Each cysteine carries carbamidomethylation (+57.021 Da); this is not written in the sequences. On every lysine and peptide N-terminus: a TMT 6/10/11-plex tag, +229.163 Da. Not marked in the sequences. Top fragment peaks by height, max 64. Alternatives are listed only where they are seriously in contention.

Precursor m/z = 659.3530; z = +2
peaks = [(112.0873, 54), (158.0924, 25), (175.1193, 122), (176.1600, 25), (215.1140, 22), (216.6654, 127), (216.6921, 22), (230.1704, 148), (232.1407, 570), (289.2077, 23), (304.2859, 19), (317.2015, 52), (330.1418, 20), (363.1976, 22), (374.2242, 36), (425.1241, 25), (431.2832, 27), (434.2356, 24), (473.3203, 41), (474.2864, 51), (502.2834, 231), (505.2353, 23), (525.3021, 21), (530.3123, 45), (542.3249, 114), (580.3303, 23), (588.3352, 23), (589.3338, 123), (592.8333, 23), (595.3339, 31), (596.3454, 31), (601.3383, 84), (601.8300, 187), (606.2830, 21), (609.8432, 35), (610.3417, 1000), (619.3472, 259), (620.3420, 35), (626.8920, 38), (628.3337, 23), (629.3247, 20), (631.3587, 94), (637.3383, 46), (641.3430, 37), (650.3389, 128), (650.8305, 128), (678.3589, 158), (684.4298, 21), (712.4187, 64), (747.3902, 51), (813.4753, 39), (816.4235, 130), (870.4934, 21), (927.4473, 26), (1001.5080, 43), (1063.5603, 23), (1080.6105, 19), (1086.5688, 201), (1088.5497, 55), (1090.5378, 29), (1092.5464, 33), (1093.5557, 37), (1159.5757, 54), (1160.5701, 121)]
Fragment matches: 175.1193 (y1), 232.1407 (y2), 505.2353 (y5), 606.2830 (y6), 816.4235 (y8), 1001.5080 (y10), 317.2015 (b1), 374.2242 (b2), 502.2834 (b3), 712.4187 (b5), 813.4753 (b6), 870.4934 (b7), 1086.5688 (b9), 158.0924 (y1-NH3), 215.1140 (y2-NH3), 330.1418 (y3-NH3), 927.4473 (y9-NH3), 289.2077 (a1), 474.2864 (a3), 684.4298 (a5), 650.3389 (precursor-H2O++), 650.8305 (precursor-NH3++), 112.0873 (imm(R-NH3)), 230.1704 (intact tag)
Match: SGQPLTGTN(deam)GR, secure, 99%
Modified residues: deamidation on N9
Formula: C51[13C]4H93N16[15N]O20
Theoretical neutral mass: 1316.6887 Da
Precursor mass error: +2.1 ppm
Bond coverage: 8 of 10
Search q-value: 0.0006
Taxon: Rattus norvegicus
Precursor neutral mass: 1316.691 Da
Order not fixed by the main ion series: P4-L5, T8-N9

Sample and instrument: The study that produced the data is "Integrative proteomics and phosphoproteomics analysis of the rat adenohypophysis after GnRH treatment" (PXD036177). The sample derives from Rattus norvegicus. Conditions of this sample: material: adenohypophysis; multiplexed conditions: negative control and GnRH (gonadorelin) treated. Enzymatic digestion was performed using trypsin. Spectra were recorded on Q Exactive HF using HCD fragmentation.